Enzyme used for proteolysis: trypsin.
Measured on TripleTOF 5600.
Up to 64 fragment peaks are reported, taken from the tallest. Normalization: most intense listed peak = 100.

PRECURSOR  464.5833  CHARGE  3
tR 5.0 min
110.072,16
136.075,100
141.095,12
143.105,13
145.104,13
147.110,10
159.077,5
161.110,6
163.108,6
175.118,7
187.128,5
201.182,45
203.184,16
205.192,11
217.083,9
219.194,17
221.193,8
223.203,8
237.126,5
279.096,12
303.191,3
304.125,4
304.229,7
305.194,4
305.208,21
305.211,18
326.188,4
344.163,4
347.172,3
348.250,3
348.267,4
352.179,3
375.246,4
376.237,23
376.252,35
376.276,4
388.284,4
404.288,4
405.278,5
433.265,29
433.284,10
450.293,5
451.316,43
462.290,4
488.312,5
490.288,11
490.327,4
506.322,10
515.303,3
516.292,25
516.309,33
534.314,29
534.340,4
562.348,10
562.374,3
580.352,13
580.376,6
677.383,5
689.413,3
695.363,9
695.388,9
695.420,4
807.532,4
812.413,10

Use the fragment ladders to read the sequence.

A neutral mass of 1390.728 Da follows from the precursor at m/z 464.5833 with charge 3+.

Stepping through the y ions from the C-terminus, beginning from water plus a proton (19.018):
y1 451.316: +432.298 = K(+304.21)
y2 580.352: +129.036 = E
y3 695.388: +115.036 = D
Going from the last y ion to the whole peptide (MH+): 696.35 = unidentified residues

b ladder as read from the N-terminus, with a proton (1.007) as the base:
b1 376.252: +375.245 = A with the terminal +304.21
b2 433.265: +57.013 = G
b3 534.314: +101.049 = T
b5 812.413: +278.099 = a gap that may be D + Y, or F + M (this step gives no order)
The last b ion falls 561.31 short of MH+ minus water, which corresponds to unidentified residues

Given the precursor mass, the b ion at 534.314 and the y ion at 695.388 break bonds that are 163.04 apart: Y

The peptide in the match is (itraq8)-AGTYDEK(itraq8), at 1390.755 Da by calculation.

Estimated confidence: firm
What each peak is: 136.075 imm Y; 159.077 int(GT); 279.096 int(YD); 305.211 intact tag; 348.250 a1; 376.252 b1; 405.278 a2; 433.265 b2; 451.316 y1; 506.322 a3; 516.309 b3-H2O; 534.314 b3; 562.348 y2-H2O; 580.352 y2; 677.383 y3-H2O; 695.388 y3; 812.413 b5